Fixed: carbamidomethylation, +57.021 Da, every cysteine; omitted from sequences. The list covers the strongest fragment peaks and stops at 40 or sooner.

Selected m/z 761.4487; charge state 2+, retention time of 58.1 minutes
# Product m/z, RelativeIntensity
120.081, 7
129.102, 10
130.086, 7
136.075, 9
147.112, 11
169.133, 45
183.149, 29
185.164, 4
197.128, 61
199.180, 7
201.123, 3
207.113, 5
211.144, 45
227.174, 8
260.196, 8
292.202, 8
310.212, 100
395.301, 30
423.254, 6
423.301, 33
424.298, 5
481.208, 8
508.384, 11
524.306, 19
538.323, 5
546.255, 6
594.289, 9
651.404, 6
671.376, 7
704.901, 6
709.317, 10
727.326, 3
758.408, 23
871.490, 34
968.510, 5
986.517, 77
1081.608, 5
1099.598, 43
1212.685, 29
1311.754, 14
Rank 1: LPVLLN(+0.98)LSFTYLK (0.99)
Elemental formula: C75H120N14O19 | Calculated monoisotopic mass: 1520.8854 Da | Matched intensity: 82% | Backbone bonds with an ion: 11 of 12 | Protein match: Inactive peptidyl-prolyl cis-trans isomerase FKBP6 (FKBP6, O75344) | Position in protein: 219-231 | Protein's organism: Homo sapiens | Measured neutral mass: 1520.883 Da
Fragment matches: y1 at 147.112 | y2 at 260.196 | y4 at 524.306 | y5 at 671.376 | y6 at 758.408 | y7 at 871.490 | y8 at 986.517 | y9 at 1099.598 | y10 at 1212.685 | y11 at 1311.754 | y12++ at 704.901 | b2 at 211.144 | b3 at 310.212 | b6 at 651.404 | y1-H2O at 129.102 | y1-NH3 at 130.086 | y8-H2O at 968.510 | b3-H2O at 292.202 | a2 at 183.149 | internal PV-CO at 169.133 | internal PV at 197.128 | internal LL-CO at 199.180 | internal LS at 201.123 | internal LL at 227.174 | internal PVLLN(+0.98) at 538.323 | imm(F) at 120.081 | imm(Y) at 136.075

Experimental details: The sample originates from Homo sapiens. Protease: trypsin. Fragmentation: HCD.